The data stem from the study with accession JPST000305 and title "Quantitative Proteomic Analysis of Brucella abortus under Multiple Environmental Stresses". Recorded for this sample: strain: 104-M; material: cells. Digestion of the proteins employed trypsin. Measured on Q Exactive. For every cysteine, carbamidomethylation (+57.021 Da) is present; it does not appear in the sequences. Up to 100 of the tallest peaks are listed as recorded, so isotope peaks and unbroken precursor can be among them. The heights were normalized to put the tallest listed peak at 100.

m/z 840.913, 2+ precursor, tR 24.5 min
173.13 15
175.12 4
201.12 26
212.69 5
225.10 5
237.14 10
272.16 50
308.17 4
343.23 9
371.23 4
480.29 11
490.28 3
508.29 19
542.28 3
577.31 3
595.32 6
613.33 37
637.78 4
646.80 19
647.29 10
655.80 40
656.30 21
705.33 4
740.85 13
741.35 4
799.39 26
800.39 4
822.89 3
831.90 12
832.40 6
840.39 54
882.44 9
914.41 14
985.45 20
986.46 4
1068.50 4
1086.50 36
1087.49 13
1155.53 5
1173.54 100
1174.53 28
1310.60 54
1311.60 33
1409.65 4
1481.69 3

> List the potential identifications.
TVAVHSTADADAMHVR [0.99]

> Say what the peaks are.
173.13: a2+; 175.12: y1+; 201.12: b2+; 225.10: int(HS); 237.14: int(VH); 272.16: b3+; 308.17: int(AVH); 343.23: a4+; 371.23: b4+; 480.29: a5+; 490.28: b5-H2O+; 508.29: b5+; 542.28: y4+; 577.31: b6-H2O+; 595.32: b6+; 613.33: y5+; 646.80: y12-H2O++; 655.80: y12++; 656.30: y12++ isotope; 705.33: y13++; 740.85: y14++; 741.35: y14++ isotope; 799.39: y7+; 800.39: y7+ isotope; 831.90: prec-H2O++; 832.40: prec-H2O++ isotope; 882.44: b9+; 914.41: y8+; 985.45: y9+; 986.46: y9+ isotope; 1068.50: b11+; 1086.50: y10+; 1155.53: y11-H2O+; 1173.54: y11+; 1174.53: y11+ isotope; 1310.60: y12+; 1311.60: y12+ isotope; 1409.65: y13+